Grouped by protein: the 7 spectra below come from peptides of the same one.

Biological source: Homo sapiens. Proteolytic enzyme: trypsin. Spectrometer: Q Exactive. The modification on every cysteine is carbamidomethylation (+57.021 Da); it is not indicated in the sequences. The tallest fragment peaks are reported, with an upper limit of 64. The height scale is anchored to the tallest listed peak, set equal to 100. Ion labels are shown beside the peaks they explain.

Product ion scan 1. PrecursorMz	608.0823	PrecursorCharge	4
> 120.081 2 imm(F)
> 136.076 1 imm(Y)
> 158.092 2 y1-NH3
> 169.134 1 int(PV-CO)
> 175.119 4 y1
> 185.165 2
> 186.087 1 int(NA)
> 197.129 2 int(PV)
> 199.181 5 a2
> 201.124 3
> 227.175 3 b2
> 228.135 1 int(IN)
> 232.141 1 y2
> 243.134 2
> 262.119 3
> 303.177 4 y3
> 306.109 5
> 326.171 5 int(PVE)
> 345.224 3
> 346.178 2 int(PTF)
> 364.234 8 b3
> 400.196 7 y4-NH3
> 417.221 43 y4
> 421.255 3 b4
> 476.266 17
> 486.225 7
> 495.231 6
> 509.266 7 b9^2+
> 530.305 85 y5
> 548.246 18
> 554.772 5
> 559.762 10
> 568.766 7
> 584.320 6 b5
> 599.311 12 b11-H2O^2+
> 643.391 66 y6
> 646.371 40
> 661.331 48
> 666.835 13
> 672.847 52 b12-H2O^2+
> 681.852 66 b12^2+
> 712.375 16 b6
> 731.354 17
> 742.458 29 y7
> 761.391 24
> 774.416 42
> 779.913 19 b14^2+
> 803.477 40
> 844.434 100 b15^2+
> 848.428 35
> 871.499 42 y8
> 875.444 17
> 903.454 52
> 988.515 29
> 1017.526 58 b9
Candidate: LLHGYQPAHPTFPVEVLINAGR
Match probability: 0.99

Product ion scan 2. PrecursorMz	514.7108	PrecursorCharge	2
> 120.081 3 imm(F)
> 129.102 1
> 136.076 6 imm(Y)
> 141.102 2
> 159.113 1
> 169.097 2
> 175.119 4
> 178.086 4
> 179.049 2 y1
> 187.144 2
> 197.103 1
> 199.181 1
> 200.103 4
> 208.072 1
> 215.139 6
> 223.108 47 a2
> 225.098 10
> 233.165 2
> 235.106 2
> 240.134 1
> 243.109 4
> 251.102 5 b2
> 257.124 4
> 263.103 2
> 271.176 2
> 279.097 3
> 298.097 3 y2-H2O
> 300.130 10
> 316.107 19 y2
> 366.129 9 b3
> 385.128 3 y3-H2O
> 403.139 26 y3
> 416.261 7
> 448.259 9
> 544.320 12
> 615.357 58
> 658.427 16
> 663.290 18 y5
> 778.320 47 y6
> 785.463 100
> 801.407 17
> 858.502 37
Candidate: SYDFISHC
Match probability: 0.98

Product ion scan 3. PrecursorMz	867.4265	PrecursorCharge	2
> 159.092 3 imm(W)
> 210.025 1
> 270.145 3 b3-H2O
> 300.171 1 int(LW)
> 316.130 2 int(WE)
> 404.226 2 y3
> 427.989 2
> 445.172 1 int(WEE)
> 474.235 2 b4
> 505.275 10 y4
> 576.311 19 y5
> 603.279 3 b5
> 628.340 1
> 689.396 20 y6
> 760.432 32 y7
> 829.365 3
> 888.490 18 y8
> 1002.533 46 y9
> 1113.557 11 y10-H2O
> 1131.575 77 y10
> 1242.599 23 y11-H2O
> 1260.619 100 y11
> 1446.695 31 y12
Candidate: SSLWEENQALATQTR
Match probability: 0.99

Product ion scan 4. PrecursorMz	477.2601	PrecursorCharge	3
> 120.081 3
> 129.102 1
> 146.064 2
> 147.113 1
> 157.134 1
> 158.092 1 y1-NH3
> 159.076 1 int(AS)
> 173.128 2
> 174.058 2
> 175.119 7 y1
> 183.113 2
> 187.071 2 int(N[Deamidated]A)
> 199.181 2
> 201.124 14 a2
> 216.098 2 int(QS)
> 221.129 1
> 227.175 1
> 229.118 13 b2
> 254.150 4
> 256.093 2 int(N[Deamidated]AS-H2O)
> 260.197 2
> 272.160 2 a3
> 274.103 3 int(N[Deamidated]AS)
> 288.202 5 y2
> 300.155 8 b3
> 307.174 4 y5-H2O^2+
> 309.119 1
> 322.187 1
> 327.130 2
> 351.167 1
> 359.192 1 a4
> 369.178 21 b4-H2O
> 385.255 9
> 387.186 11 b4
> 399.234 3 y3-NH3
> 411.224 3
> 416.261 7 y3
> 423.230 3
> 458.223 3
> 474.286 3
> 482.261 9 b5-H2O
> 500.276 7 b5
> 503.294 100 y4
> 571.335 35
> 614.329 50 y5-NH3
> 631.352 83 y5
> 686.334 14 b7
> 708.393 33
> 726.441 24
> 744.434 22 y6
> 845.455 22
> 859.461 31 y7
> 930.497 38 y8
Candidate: LN[Deamidated]ASIADLQSQLR
Match probability: 0.98

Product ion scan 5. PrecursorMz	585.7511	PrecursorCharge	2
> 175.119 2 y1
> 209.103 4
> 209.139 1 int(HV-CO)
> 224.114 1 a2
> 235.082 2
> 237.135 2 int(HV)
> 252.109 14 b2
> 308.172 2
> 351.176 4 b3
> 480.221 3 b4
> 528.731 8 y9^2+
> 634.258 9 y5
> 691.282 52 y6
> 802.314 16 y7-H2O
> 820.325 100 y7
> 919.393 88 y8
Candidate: [Carbamyl]-AHVEGPSCDR
Match probability: 0.85

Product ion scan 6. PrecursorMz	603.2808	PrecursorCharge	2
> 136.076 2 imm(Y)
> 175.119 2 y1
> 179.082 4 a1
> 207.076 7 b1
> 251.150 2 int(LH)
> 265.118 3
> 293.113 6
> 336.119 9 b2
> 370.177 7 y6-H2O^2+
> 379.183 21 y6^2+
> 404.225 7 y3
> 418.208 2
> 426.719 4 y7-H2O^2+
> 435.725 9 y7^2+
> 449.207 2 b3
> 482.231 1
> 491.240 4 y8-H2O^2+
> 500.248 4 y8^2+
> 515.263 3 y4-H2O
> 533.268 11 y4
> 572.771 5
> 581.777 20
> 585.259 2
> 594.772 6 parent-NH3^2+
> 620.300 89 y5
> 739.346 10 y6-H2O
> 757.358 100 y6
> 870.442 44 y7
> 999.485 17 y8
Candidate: [Carbamyl]-YELHSETQR
Match probability: 0.85

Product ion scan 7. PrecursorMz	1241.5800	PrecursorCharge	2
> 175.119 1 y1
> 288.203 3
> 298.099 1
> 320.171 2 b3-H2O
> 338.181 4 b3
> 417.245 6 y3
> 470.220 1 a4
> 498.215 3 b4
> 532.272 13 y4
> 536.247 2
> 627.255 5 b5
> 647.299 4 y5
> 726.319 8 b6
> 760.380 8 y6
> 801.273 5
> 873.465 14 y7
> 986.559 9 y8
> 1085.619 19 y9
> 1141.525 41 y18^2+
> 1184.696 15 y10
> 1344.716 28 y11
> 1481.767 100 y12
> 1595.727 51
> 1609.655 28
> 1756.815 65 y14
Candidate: SIHCEVCDHCVVLLLDDLER
Match probability: 0.99

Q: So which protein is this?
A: Laminin subunit alpha-5 (LAMA5, O15230).